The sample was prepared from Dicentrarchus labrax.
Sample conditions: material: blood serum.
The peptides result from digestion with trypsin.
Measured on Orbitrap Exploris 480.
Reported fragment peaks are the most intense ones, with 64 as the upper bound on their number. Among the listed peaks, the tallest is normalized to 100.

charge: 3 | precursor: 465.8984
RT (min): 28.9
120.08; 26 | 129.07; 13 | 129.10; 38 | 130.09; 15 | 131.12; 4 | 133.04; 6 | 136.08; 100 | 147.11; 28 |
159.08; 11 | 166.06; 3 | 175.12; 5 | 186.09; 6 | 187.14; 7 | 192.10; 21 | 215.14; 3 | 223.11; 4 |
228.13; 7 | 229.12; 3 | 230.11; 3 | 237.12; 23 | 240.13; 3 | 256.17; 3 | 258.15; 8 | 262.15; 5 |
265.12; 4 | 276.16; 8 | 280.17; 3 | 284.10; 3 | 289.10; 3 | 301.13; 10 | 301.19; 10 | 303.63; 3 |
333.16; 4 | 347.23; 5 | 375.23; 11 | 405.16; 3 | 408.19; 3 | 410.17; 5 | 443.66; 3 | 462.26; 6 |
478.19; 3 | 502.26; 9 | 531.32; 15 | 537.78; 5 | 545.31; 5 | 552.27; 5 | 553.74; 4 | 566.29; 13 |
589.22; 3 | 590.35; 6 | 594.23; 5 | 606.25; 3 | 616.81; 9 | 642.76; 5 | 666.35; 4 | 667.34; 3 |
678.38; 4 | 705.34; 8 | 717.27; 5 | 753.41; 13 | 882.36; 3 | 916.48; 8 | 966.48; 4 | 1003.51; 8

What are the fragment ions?
147.11 is y1+ +K; 347.23 is y3+ +SL; 462.26 is y4+ +D; 590.35 is y5+ +K; 753.41 is y6+ +Y; 916.48 is y7+ +Y; 1003.51 is y8+ +S; 502.26 is y8++; 537.78 is y9++ +A; 566.29 is y10++ +G; 616.81 is y11++ +T; 265.12 is b2+ +YT; 129.10 is y1-H2O+; 130.09 is y1-NH3+; 237.12 is a2+; 159.08 is internal-TG; 230.11 is internal-TGA; 136.08 is immonium Y

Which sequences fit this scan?
YTGASYYKDSLK
Reliability: 0.99
Probably mixed in: GAYHC[Carbamidomethyl]QFGVVEK (3+, m/z 465.55): 129.07 is b2+; 276.16 is y2+; 375.23 is y3+; 531.32 is y5+; 589.22 is b5+; 678.38 is y6+; 717.27 is b6+; 966.48 is y8+